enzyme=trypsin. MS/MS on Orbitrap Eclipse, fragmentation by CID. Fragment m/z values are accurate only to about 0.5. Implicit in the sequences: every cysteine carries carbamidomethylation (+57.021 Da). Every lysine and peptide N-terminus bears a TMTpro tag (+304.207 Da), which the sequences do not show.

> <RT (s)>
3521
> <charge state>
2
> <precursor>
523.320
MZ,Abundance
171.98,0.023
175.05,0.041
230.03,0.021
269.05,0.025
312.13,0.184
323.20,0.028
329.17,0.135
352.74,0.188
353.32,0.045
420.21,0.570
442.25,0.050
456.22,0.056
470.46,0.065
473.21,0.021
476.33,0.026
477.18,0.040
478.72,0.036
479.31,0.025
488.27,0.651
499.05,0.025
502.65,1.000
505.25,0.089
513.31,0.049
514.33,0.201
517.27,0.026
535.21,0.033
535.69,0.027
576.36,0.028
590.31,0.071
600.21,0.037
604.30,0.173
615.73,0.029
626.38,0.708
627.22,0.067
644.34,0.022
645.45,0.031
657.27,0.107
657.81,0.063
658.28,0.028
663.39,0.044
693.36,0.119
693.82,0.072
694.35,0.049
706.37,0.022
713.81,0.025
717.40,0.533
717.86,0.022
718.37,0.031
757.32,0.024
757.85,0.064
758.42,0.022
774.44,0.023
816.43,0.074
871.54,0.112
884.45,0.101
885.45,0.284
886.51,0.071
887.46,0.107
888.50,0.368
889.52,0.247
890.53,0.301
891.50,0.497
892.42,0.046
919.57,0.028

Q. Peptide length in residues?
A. The peptide is 7 residues long.

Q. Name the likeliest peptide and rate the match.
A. DLALPGR - 0.95

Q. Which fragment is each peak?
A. y1 = 175.05, y3 = 329.17, y4 = 442.25, y5 = 513.31, y6 = 626.38, b1 = 420.21, b3 = 604.30, b4 = 717.40, b6 = 871.54, y3-NH3 = 312.13, a2 = 505.25, a3 = 576.36, parent-H2O^2 = 514.33, y6 isotope = 627.22